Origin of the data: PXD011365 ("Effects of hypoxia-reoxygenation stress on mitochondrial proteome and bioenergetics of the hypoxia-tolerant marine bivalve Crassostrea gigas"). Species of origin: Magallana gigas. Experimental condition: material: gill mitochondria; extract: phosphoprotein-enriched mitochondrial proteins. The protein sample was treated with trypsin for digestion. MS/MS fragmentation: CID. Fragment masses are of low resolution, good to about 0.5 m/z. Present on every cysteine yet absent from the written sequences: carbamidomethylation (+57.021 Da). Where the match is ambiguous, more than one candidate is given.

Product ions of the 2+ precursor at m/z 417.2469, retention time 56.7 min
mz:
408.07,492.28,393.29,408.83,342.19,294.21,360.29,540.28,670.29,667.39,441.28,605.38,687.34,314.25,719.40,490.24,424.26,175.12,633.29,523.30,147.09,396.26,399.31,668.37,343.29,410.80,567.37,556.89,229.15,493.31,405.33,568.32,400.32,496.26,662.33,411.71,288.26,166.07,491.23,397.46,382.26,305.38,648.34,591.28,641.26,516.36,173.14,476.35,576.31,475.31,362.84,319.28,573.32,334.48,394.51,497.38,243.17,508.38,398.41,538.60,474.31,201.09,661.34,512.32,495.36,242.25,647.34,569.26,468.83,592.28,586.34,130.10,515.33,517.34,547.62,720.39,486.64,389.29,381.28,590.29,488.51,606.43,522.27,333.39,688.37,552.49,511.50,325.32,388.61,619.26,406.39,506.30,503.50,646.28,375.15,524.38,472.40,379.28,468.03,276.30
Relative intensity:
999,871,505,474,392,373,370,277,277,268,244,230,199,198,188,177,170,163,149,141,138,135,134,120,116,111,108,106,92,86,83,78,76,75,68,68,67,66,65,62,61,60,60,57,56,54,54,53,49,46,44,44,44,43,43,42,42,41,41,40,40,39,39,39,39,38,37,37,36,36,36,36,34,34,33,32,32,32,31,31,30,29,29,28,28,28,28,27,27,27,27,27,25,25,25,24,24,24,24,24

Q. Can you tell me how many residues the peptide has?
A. The peptide has 8 residues.

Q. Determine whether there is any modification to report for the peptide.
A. Modifications to report: none.

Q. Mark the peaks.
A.
- y1, 147.09
- y2, 294.21
- y3, 393.29
- y4, 492.28
- y5, 605.38
- y6, 719.40
- y6²⁺, 360.29
- b3, 229.15
- b4, 342.19
- b5, 441.28
- b6, 540.28
- b7, 687.34
- y1-NH3, 130.10
- y4-NH3, 475.31
- b5-NH3, 424.26
- b6-H2O, 522.27
- b6-NH3, 523.30
- b7-NH3, 670.29
- a3, 201.09
- p-H2O²⁺, 408.07
- y4+i, 493.31
- b6-NH3+i, 524.38
- y5+i, 606.43
- b7+i, 688.37
- y6+i, 720.39

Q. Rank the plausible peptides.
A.
1. GGNLVVFK [0.99]

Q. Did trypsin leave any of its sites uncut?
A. The peptide contains none.